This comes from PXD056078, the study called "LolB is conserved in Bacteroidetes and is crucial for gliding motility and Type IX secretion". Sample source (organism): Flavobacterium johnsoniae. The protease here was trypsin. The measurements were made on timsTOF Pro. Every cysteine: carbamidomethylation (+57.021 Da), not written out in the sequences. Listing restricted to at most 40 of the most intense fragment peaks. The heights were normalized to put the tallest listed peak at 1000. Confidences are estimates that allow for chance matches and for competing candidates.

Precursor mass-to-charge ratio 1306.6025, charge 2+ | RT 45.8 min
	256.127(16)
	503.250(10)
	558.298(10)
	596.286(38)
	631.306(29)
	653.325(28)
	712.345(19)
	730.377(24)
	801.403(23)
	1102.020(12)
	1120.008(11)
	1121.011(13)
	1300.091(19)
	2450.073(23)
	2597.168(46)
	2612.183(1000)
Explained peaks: 2612.183 is precursor; 631.306 is b(7); 653.325 is y(6); 730.377 is b(8); 256.127 is b(3)-H2O; 503.250 is b(5)
Peptide matches:
  SSVTQGAVNDNNYSFDLFGTYNAK: possible, 60%
  something unlisted: possible, 40%